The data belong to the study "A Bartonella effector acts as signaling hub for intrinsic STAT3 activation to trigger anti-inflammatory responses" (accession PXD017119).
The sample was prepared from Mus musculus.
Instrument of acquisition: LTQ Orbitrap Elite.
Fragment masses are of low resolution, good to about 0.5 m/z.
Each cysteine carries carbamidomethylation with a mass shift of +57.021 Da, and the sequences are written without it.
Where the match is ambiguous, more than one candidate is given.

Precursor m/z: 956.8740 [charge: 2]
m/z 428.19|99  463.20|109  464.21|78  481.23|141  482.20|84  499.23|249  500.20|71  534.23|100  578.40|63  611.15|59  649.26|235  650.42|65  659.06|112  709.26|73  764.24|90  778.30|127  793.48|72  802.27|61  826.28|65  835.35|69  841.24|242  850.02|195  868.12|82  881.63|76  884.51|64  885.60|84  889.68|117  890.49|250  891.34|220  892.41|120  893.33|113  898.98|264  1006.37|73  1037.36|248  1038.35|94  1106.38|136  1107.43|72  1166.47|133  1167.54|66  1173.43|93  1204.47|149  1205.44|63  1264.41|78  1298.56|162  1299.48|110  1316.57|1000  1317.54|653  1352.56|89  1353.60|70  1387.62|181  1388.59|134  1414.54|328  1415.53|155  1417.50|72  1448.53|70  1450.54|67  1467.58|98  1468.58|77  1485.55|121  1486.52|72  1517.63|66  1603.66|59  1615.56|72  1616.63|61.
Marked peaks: 463.20 y4+, 649.26 y6+ +AD, 764.24 y7+ +D, 893.33 y8+ +E, 1037.36 y10+ +GS, 1204.47 y11+ +S[Phospho], 1414.54 y13+ +PL, 1485.55 y14+ +A, 428.19 b4+, 499.23 b5+ +A, 709.26 b7+ +PL, 1264.41 b12+, 1450.54 b14+ +AD, 1106.38 y11-H3PO4+, 1316.57 y13-H3PO4+, 1387.62 y14-H3PO4+, 1603.66 y16-H3PO4+, 802.27 y16-H3PO4++, 481.23 b5-H2O+, 778.30 b8-H3PO4+, 835.35 b9-H3PO4+, 1166.47 b12-H3PO4+, 1352.56 b14-H3PO4+, 659.06 y13-H3PO4++ or y12++, 1467.58 b15-H3PO4+ or y14-H2O+, 500.20 b5+ isotope, 650.42 y6+ isotope, 1038.35 y10+ isotope, 1107.43 y11-H3PO4+ isotope, 1167.54 b12-H3PO4+ isotope, 1205.44 y11+ isotope, 1353.60 b14-H3PO4+ isotope, 1388.59 y14-H3PO4+ isotope, 1415.53 y13+ isotope, 1486.52 y14+ isotope
Best candidate: PNSEAPLS[Phospho]GSEDADDSNK 98%
Formula: C72H114N21O38P | Monoisotopic mass: 1911.7371 Da | Mass error: -1.9 ppm | Intensity explained: 57% | Taxon: Mus musculus